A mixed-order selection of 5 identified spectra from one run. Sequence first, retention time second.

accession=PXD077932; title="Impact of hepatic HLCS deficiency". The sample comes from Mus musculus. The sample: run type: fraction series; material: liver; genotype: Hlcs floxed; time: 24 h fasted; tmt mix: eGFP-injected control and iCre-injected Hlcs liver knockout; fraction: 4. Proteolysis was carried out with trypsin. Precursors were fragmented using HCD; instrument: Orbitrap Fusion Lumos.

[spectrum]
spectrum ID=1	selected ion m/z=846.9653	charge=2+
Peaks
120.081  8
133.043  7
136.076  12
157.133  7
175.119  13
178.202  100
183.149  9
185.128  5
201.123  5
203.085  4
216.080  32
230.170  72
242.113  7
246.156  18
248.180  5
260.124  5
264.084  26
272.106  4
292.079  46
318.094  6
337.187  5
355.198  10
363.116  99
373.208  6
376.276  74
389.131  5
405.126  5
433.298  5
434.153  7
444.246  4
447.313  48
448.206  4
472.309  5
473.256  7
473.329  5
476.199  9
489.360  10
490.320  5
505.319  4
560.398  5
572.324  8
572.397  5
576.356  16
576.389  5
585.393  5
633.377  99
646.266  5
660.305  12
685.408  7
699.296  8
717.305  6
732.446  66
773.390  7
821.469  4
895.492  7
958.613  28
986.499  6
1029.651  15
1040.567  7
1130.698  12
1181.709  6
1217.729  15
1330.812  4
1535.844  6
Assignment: C[Carbamidomethyl]MALSTAILVGEAK[TMT6plex] 0.99
Assignments: 133.043 is a1, 157.133 is int AL-CO, 185.128 is int AL, 201.123 is int LS, 203.085 is int MA, 230.170 is cleaved tag, 242.113 is int STA-H2O, 260.124 is int STA, 264.084 is a2, 292.079 is b2, 363.116 is b3, 373.208 is int ALST, 376.276 is y1, 447.313 is y2, 448.206 is a4, 476.199 is b4, 576.356 is y3, 633.377 is y4, 646.266 is b6-H2O, 717.305 is b7-H2O, 732.446 is y5, 958.613 is y7, 1029.651 is y8, 1130.698 is y9, 1217.729 is y10, 1330.812 is y11
Retention time: 63.5 min

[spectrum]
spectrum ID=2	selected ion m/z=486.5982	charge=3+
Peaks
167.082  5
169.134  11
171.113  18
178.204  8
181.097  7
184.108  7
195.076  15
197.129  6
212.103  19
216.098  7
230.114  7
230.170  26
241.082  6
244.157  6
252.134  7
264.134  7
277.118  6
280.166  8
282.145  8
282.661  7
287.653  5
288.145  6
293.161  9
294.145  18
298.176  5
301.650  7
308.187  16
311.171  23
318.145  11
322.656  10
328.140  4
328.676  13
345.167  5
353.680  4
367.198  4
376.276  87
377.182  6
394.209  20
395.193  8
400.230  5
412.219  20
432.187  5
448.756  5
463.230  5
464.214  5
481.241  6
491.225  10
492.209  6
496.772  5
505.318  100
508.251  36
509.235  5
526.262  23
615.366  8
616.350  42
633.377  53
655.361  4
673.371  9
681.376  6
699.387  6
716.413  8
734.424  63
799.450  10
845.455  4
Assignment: NPVTNPTTQEK[TMT6plex] 0.99
Assignments: 169.134 is int PV-CO, 184.108 is a2, 195.076 is b2-NH3, 197.129 is int PV, 212.103 is b2, 216.098 is int TN, 230.114 is int TQ, 230.170 is cleaved tag, 244.157 is y2-H2O++, 280.166 is int PVT-H2O, 293.161 is b3-H2O, 294.145 is b3-NH3, 298.176 is int PVT, 308.187 is y3-H2O++, 311.171 is b3, 376.276 is y1, 394.209 is b4-H2O, 395.193 is b4-NH3, 412.219 is b4, 505.318 is y2, 508.251 is b5-H2O, 509.235 is b5-NH3, 526.262 is b5, 615.366 is y3-H2O, 616.350 is y3-NH3, 633.377 is y3, 716.413 is y4-H2O, 734.424 is y4
Retention time: 24.2 min

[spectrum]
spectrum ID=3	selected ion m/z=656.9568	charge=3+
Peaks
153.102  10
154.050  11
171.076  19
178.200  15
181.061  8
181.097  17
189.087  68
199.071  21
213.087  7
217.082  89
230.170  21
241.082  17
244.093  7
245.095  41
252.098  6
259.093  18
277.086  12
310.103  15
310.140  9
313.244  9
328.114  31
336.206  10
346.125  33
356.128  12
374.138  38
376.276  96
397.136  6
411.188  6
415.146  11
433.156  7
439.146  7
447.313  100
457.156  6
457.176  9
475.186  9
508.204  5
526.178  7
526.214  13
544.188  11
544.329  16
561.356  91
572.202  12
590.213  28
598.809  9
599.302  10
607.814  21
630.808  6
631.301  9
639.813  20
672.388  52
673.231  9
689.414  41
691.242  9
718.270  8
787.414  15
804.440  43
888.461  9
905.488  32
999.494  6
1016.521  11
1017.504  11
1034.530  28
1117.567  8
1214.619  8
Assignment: SEESEEPM[Oxidation]ETDQNAK[TMT6plex] 0.95; alternatively SEESEEP[Oxidation]METDQNAK[TMT6plex] 0.05
The site of the modification is ambiguous.
Assignments (top candidate): 189.087 is a2, 199.071 is b2-H2O, 217.082 is b2, 230.170 is cleaved tag, 241.082 is int EE-H2O, 244.093 is int DQ, 245.095 is int PM[Oxidation], 259.093 is int EE, 277.086 is int M[Oxidation]E, 328.114 is b3-H2O, 346.125 is b3, 356.128 is int EPM[Oxidation]-H2O, 374.138 is int EPM[Oxidation], 376.276 is y1, 415.146 is b4-H2O, 433.156 is b4, 447.313 is y2, 475.186 is int PM[Oxidation]ET, 544.188 is b5-H2O, 544.329 is y3-NH3, 561.356 is y3, 590.213 is int PM[Oxidation]ETD, 607.814 is y9-CH4SO++, 630.808 is y9-H2O++, 631.301 is y9-NH3++, 639.813 is y9++, 672.388 is y4-NH3, 673.231 is b6-H2O, 689.414 is y4, 691.242 is b6, 718.270 is int PM[Oxidation]ETDQ, 787.414 is y5-NH3, 804.440 is y5, 888.461 is y6-NH3, 905.488 is y6, 1016.521 is y7-H2O, 1017.504 is y7-NH3, 1034.530 is y7, 1117.567 is y8-CH4SO, 1214.619 is y9-CH4SO
Retention time: 20.2 min

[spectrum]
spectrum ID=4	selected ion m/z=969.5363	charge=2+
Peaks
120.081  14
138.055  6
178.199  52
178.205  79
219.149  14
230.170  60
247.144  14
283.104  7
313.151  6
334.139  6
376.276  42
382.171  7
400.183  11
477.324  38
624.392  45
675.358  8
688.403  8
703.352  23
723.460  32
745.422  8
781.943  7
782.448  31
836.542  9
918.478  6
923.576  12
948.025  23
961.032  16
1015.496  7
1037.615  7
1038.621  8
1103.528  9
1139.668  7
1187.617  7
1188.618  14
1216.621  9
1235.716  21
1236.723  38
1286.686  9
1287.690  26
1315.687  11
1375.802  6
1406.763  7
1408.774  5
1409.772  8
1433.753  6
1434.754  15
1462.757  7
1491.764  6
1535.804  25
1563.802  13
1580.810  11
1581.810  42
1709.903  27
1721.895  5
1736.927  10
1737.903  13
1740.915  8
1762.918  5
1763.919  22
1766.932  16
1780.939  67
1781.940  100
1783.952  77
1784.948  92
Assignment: VFEGNRPTNSIVFTK[TMT6plex] 0.99
Assignments: 120.081 is F immonium, 219.149 is a2, 230.170 is cleaved tag, 247.144 is b2, 313.151 is int PTN, 334.139 is int FEG, 376.276 is y1, 400.183 is int PTNS, 477.324 is y2, 624.392 is y3, 675.358 is a6, 703.352 is b6, 723.460 is y4, 781.943 is y12++, 836.542 is y5, 923.576 is y6, 1015.496 is b9, 1037.615 is y7, 1038.621 is y7 isotope, 1235.716 is y9
Retention time: 49.9 min

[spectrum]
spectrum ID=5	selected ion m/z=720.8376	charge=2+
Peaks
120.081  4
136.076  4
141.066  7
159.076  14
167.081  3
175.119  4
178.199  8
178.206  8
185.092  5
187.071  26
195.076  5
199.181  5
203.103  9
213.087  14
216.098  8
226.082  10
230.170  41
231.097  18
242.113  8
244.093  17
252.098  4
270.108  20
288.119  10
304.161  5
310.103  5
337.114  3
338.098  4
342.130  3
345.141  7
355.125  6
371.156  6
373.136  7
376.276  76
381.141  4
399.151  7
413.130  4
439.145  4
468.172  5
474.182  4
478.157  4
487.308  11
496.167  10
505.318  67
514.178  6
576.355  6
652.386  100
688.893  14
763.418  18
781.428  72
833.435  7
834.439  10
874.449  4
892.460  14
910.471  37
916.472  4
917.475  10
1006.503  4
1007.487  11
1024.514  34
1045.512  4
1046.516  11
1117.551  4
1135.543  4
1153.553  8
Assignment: GETENEEFEK[TMT6plex] 0.99
Assignments: 120.081 is F immonium, 159.076 is a2, 187.071 is b2, 203.103 is int ET-CO, 213.087 is int ET-H2O, 216.098 is int EN-CO, 226.082 is int EN-H2O, 230.170 is cleaved tag, 231.097 is int ET, 244.093 is int EN, 270.108 is b3-H2O, 288.119 is b3, 345.141 is int TEN, 355.125 is int ENE-H2O, 373.136 is int ENE, 376.276 is y1, 399.151 is b4-H2O, 474.182 is int ETEN, 487.308 is y2-H2O, 505.318 is y2, 514.178 is b5-NH3, 652.386 is y3, 763.418 is y4-H2O, 781.428 is y4, 892.460 is y5-H2O, 910.471 is y5, 1006.503 is y6-H2O, 1007.487 is y6-NH3, 1024.514 is y6, 1135.543 is y7-H2O, 1153.553 is y7
Retention time: 31.5 min